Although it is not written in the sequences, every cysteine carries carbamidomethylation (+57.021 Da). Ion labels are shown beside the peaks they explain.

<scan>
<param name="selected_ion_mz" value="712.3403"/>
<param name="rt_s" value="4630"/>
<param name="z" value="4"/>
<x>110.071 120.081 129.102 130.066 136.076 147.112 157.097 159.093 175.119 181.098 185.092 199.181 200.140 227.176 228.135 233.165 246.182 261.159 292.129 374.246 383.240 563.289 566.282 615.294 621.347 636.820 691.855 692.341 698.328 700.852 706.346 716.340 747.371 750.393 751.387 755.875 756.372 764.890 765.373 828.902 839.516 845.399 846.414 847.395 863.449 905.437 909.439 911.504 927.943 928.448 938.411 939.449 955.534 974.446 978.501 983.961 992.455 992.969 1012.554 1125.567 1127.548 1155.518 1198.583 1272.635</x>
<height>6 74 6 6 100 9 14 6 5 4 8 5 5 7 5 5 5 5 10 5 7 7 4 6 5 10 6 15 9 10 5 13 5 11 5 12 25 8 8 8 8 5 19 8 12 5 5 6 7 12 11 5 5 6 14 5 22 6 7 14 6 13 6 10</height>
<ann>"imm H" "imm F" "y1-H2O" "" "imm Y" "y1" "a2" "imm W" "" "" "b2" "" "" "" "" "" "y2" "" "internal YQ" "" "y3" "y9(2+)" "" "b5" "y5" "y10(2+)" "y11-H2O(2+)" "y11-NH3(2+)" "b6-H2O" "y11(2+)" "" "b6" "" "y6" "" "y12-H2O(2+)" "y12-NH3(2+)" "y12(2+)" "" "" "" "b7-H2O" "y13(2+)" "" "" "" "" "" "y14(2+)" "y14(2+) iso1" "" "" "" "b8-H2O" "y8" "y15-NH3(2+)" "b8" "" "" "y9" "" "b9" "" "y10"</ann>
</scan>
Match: SPPFWTFEYYQQFFDIETHHVK
P(correct): 99%
Mods: none
Formula: C139H180N30O36
Error: +5.1 ppm
Bond coverage: 15 of 21
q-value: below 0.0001
Residues the ladder does not order: S1-P2, P3-W5, F7-E8, D15-I16, T18-H19

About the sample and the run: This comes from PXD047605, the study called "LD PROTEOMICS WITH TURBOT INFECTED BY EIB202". The specimen is from Scophthalmus maximus. Sample conditions: material: liver lipid droplets; time: 48 hours post-injection; treatment: PBS injection (control). The protein sample was treated with trypsin for digestion. Instrument and fragmentation method: Q Exactive HF, HCD.